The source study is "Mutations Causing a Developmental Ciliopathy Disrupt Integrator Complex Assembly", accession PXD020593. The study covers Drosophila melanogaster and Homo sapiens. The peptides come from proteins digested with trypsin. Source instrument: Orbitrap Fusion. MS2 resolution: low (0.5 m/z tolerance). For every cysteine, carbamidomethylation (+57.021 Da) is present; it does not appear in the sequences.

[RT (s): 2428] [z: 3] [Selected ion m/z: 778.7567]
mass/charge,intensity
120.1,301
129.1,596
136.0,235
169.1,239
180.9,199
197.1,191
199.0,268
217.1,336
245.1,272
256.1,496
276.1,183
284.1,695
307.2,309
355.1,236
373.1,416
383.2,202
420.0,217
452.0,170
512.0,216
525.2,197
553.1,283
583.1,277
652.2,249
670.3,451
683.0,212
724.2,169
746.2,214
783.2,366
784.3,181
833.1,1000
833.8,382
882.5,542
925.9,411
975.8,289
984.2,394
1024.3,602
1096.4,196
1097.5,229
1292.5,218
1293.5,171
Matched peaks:
m/z 307.2: y2
m/z 420.0: y3
m/z 583.1: y4
m/z 783.2: y6
m/z 1096.4: y9
m/z 1292.5: y11
m/z 882.5: y15 2+
m/z 975.8: y16 2+
m/z 1024.3: y17 2+
m/z 683.0: y17 3+
m/z 217.1: b2
m/z 129.1: y1-H2O
m/z 199.0: b2-H2O
m/z 553.1: b5-H2O
m/z 652.2: b6-H2O or y5-H2O
m/z 670.3: y5 or b6
m/z 833.1: y14 2+ or b15 2+
m/z 120.1: imm F
m/z 136.0: imm Y
m/z 1293.5: y11 isotope
Candidate peptides:
  ESAPWVPFKPVLSLLSYLCK | very high, 99%
Modified residues: only the fixed ones
Molecular formula: C112H172N24O28S
Error: -0.5 ppm
Intensity explained: 56%
Source protein: Inositol-3-phosphate synthase (Inos, O97477)
Precursor neutral mass: 2333.248 Da